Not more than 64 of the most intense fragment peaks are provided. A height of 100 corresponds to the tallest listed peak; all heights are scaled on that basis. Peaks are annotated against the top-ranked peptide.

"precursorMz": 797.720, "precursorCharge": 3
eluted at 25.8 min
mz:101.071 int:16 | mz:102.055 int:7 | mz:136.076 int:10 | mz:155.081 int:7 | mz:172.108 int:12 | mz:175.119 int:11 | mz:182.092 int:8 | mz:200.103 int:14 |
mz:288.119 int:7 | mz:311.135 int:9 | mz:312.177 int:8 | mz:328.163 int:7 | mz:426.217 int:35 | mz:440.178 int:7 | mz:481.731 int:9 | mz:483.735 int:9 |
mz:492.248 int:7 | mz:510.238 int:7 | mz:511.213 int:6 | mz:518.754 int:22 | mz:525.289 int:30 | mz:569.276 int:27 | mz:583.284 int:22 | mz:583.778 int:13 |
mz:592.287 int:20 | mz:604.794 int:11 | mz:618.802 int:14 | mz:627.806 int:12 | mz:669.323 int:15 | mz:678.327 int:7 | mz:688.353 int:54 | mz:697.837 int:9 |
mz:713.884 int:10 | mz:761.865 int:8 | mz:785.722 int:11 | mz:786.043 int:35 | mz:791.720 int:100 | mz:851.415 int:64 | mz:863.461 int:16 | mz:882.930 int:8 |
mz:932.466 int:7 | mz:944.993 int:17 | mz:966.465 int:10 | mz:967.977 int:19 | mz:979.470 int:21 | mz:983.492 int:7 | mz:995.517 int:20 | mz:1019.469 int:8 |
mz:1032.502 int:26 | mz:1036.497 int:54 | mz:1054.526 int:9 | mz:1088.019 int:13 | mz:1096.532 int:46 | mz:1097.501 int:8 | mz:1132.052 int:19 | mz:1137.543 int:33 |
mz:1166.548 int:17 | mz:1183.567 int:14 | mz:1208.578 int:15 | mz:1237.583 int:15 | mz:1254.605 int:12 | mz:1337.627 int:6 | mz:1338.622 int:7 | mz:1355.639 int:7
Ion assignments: y1+ +R at 175.119; y2+ +H at 312.177; y3+ +N at 426.217; y4+ +V at 525.289; y5+ +Y at 688.353; y6+ +Y at 851.415; y7+ +Q at 979.470; y8+ +G at 1036.497; y8++ at 518.754; y9+ +T at 1137.543; y9++ at 569.276; y10+ +A at 1208.578; y10++ at 604.794; y11+ +E at 1337.627; y11++ at 669.323; y15++ at 882.930; y16++ +V at 932.466; y17++ +A at 967.977; y18++ +E at 1032.502; y19++ +Q at 1096.532; y20++ +A at 1132.052; b2+ +QA at 200.103; b3+ +Q at 328.163; b9+ at 983.492; b9++ at 492.248; b10+ +A at 1054.526; b11+ +E at 1183.567; b11++ at 592.287; b12+ +A at 1254.605; b12++ at 627.806; b13+ +T at 1355.639; b13++ at 678.327; y7-NH3++ at 481.731; y8-NH3+ at 1019.469; y19-NH3++ at 1088.019; b2-H2O+ at 182.092; b3-NH3+ at 311.135; b4-NH3+ at 440.178; b5-H2O+ at 510.238; b5-NH3+ at 511.213; b9-NH3+ at 966.465; b9-NH3++ at 483.735; b11-NH3+ at 1166.548; b11-H2O++ at 583.284; b11-NH3++ at 583.778; b12-NH3+ at 1237.583; b12-H2O++ at 618.802; b13-NH3+ at 1338.622; b14-H2O++ at 697.837; b15-H2O++ at 761.865; a1+ at 101.071; a2+ at 172.108; prec-H2O+++ at 791.720; Imm-E at 102.055; Imm-Y at 136.076
Proposed peptide: QAQEAVREAAEATGQYYVNHR (firm, 99%)
Modified residues: none
Elemental formula: C101H155N33O35
Intensity explained: 88%
Cleavages seen: 18 of 20
Source protein: Small ribosomal subunit protein uS2 (rpsB, B2UPX6)
Location: 75-95
Species: Akkermansia muciniphila

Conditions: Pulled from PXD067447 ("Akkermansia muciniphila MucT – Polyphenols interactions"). Sampled organism(s): Akkermansia muciniphila ATCC BAA-835. The sample: strain: MucT (ATCC BAA-835); material: cells; medium: basal medium; treatment: vehicle control; time: 12 h. The digest was prepared with trypsin. Spectra were recorded on Orbitrap Exploris 480 using HCD fragmentation.